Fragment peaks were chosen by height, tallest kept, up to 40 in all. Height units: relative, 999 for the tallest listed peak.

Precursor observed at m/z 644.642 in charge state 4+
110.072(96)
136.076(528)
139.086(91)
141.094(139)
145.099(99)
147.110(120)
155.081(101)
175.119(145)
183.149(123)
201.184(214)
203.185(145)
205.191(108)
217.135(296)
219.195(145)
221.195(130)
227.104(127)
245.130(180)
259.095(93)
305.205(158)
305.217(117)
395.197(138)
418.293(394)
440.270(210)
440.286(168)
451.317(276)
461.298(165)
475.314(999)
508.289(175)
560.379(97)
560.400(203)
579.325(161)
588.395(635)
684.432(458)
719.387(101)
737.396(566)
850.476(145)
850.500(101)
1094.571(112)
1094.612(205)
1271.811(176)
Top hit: [iTRAQ8plex]-LGIPGPK[iTRAQ8plex]PLPFLGTALGYR
Certainty: 0.99
Formula: C109[13C]14H199N29[15N]2O28
Theoretical neutral mass: 2574.5511 Da
Explained intensity: 65%
Residues whose order the peaks leave open: P4-K7, P8-L9, P10-F11, G13-T14, G17-Y18
Labelled peaks: 136.076 imm Y; 155.081 PG internal; 175.119 y1; 217.135 PF-CO internal; 245.130 PF internal; 395.197 y3; 418.293 b1; 475.314 b2; 508.289 y4; 560.400 a3; 579.325 y5; 588.395 b3; 684.432 PGPK[iTRAQ8plex] internal; 719.387 y7-H2O; 737.396 y7; 850.476 y8; 1094.612 y10; 1271.811 b7

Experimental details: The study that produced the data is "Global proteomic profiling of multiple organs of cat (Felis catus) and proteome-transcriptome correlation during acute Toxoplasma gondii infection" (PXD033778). The sample was obtained from Felis catus. Sample conditions: time: 7 days post-infection. Proteins were digested with trypsin. Mass spectrometer used: TripleTOF 5600.